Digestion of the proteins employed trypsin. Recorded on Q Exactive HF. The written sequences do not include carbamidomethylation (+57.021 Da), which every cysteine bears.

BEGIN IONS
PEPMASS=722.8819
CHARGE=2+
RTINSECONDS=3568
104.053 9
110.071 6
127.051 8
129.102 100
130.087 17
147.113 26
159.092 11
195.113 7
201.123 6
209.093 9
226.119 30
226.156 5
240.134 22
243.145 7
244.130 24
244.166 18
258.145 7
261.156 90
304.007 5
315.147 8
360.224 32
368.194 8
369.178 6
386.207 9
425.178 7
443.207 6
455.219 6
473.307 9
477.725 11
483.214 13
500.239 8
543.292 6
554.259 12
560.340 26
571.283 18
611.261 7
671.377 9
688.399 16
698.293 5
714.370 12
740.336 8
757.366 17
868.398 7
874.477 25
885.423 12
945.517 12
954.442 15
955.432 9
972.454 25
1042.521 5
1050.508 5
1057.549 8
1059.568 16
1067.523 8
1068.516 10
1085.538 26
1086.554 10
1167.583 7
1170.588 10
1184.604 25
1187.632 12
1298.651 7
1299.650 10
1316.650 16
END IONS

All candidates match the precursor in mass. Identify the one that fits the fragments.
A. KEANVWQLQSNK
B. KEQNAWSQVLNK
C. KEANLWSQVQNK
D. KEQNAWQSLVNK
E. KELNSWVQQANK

D
In terms of matched b and y ions, the counts are 7 for A, 17 for B, 7 for C, 19 for D and 7 for E.

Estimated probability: 99%
Peak assignments:
129.102	y1-H2O
130.087	y1-NH3
147.113	y1
159.092	imm W
201.123	int(SL)
240.134	b2-H2O
243.145	y2-H2O
244.130	y2-NH3
258.145	b2
261.156	y2
315.147	int(WQ)
360.224	y3
368.194	b3-H2O
369.178	b3-NH3
386.207	b3
473.307	y4
477.725	b8-H2O++
543.292	a5
554.259	b5-NH3
560.340	y5
571.283	b5
671.377	y6-NH3
688.399	y6
714.370	prec-NH3++
740.336	b6-NH3
757.366	b6
868.398	b7-NH3
874.477	y7
885.423	b7
945.517	y8
954.442	b8-H2O
955.432	b8-NH3
972.454	b8
1057.549	a9
1059.568	y9
1067.523	b9-H2O
1068.516	b9-NH3
1085.538	b9
1167.583	b10-NH3
1170.588	y10-NH3
1184.604	b10
1298.651	b11
1299.650	b11 13C
1316.650	y11